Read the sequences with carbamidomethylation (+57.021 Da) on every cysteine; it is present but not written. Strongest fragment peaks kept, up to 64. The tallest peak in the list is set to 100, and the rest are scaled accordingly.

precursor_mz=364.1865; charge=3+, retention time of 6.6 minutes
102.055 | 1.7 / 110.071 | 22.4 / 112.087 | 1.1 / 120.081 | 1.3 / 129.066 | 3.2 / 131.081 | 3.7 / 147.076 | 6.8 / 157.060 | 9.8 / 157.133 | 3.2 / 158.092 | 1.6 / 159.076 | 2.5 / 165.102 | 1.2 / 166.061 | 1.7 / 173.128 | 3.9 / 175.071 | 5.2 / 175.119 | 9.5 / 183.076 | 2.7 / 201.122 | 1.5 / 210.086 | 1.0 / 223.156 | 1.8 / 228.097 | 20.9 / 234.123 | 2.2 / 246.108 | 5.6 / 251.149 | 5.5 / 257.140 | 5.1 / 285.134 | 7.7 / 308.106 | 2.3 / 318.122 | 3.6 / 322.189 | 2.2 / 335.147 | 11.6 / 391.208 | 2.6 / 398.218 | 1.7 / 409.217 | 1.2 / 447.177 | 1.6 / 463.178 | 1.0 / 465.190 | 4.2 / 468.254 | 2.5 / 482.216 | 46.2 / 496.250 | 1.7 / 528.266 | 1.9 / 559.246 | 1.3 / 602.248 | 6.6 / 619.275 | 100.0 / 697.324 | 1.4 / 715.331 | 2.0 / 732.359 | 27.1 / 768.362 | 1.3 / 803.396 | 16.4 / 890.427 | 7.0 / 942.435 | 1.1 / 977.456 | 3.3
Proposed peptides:
1. ISSALHFCR 99%
Modifications: only the fixed ones | Formula: C47H75N15O13S | Mass error: -1.2 ppm | Explained intensity: 91% | Bonds covered: 8 of 8 | Neutral mass: 1089.538 Da
Identified fragments: 619.275 (y4+) | 482.216 (y3+) | 732.359 (y5+) | 110.071 (imm H) | 228.097 (int. SSA-H2O) | 803.396 (y6+) | 335.147 (y2+) | 157.060 (int. SS-H2O) | 175.119 (y1+) | 285.134 (int. HF) | 890.427 (y7+) | 147.076 (int. SS-CO) | 602.248 (y4-NH3+) | 246.108 (int. SSA) | 251.149 (int. LH) | 175.071 (int. SS) | 257.140 (int. HF-CO) | 465.190 (y3-NH3+) | 173.128 (a2+) | 131.081 (int. SA-CO) | 318.122 (y2-NH3+) | 977.456 (y8+) | 159.076 (int. SA) | 308.106 (int. FC) | 322.189 (int. ALH) | 715.331 (y5-NH3+) | 223.156 (int. LH-CO) | 398.218 (int. LHF) | 158.092 (y1-NH3+) | 201.122 (b2+) | 120.081 (imm F) | 409.217 (int. SALH) | 112.087 (imm R-NH3)

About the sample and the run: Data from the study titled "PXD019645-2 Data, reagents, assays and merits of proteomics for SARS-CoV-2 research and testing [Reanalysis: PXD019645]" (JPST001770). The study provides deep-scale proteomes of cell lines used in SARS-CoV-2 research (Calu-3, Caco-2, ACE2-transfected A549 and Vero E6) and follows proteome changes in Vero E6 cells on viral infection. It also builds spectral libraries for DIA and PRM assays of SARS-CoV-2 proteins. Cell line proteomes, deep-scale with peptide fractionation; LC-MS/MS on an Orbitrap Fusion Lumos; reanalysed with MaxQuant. Peptides were produced with trypsin as the protease. Acquisition instrument: Orbitrap Fusion Lumos.